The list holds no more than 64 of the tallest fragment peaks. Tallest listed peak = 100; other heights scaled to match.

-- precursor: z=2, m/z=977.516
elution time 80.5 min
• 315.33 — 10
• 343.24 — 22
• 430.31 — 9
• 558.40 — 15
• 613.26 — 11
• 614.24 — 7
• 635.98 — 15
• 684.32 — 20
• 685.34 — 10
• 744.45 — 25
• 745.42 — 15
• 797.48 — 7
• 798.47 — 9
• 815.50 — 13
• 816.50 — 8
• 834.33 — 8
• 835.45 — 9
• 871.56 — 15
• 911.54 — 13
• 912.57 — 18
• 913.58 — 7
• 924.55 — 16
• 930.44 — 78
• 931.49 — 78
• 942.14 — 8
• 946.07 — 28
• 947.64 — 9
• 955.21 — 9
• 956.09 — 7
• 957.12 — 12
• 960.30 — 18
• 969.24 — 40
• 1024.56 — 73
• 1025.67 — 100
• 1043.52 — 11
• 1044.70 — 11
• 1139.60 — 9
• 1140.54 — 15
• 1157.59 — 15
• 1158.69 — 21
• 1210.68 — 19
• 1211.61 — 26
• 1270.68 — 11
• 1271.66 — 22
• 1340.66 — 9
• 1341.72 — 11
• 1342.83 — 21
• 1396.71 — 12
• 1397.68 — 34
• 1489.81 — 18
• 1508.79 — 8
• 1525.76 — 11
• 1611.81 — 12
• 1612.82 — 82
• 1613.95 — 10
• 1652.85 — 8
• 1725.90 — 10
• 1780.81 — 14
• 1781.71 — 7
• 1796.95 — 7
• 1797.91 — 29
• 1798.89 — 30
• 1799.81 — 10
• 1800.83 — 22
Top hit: (tmt)-ISQGEADINIAFYQR (confidence 99%)
Modifications: a TMT 6/10/11-plex tag on the N-terminus
Elemental formula: C84[13C]4H137N22[15N]O27
Calculated mass: 1953.0159 Da
Explained intensity: 35%
Taxon: Homo sapiens
Order not fixed by the main ion series: G4-E5, F12-R15
Fragment matches: [(930.44, "b7"), (1024.56, "y8"), (744.45, "b5"), (343.24, "b1"), (684.32, "y5"), (1210.68, "y10"), (1157.59, "b9"), (745.42, "b5 13C"), (558.40, "b3"), (1140.54, "b9-NH3"), (815.50, "b6"), (911.54, "y7"), (1611.81, "y14"), (1396.71, "y12"), (1270.68, "b10"), (1043.52, "b8"), (613.26, "y4"), (1341.72, "b11"), (685.34, "y5 13C"), (315.33, "a1"), (430.31, "b2"), (1139.60, "y9"), (798.47, "b6-NH3"), (816.50, "b6 13C")]

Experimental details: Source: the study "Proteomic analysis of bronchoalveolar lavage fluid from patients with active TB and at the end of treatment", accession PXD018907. Species sampled: Homo sapiens. The sample: material: bronchoalveolar lavage fluid supernatant; mixed groups: active TB pretreatment and end of treatment in one TMT set; extract: albumin and IgG depleted, C18 StageTip fractionated peptides; fraction: fraction 3. Proteins were subjected to digestion with trypsin. Mass spectrometer Orbitrap Fusion Lumos, fragmentation CID. Fragment m/z values are accurate only to about 0.5.